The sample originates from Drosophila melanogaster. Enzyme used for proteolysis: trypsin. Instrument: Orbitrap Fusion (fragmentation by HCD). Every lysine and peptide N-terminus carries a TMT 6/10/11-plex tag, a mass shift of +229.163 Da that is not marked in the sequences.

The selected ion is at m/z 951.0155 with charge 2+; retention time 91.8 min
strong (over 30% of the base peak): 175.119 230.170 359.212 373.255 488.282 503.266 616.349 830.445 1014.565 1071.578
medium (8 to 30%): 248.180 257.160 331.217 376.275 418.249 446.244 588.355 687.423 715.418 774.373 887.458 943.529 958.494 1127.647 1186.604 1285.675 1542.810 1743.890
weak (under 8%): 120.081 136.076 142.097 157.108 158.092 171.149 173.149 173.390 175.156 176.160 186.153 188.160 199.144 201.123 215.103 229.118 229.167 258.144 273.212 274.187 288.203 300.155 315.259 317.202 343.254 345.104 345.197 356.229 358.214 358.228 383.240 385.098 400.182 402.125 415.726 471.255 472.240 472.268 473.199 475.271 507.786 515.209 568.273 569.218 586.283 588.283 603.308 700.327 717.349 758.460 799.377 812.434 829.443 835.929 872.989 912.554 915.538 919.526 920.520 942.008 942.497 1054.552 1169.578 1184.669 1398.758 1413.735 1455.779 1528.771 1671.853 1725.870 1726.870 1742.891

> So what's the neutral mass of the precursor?
The calculation (m/z − 1.00728) × 2 returns 1900.016 Da.

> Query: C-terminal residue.
The residue is arginine (R).

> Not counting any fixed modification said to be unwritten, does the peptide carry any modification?
No modifications to list.

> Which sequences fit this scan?
ESGLVDIALGNDDVVR
Match confidence: almost certain, 99%

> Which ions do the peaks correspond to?
y(1) (175.119), y(2) (274.187), y(3) (373.255), y(4) (488.282), y(5) (603.308), y(6) (717.349), y(7) (774.373), y(8) (887.458), y(9) (958.494), y(10) (1071.578), y(11) (1186.604), y(12) (1285.675), y(13) (1398.758), y(14) (1455.779), y(15) (1542.810), b(1) (359.212), b(2) (446.244), b(3) (503.266), b(4) (616.349), b(5) (715.418), b(6) (830.445), b(7) (943.529), b(8) (1014.565), b(9) (1127.647), b(10) (1184.669), b(12) (1413.735), b(13) (1528.771), y(1)-H2O (157.108), y(1)-NH3 (158.092), y(2)-NH3 (257.160), y(3)-NH3 (356.229), y(4)-NH3 (471.255), y(5)-NH3 (586.283), y(6)-NH3 (700.327), y(10)-NH3 (1054.552), y(11)-NH3 (1169.578), b(6)-H2O (812.434), a(1) (331.217), a(2) (418.249), a(3) (475.271), a(4) (588.355), a(5) (687.423), a(7) (915.538), parent-H2O 2+ (942.008), parent-NH3 2+ (942.497), int. VV-CO (171.149), int. VV (199.144), int. DI-CO (201.123), int. VD (215.103), int. DI (229.118), int. SGL (258.144), int. DIA (300.155), int. NDD (345.104), int. LGND (400.182), int. GNDD (402.125), intact tag (230.170)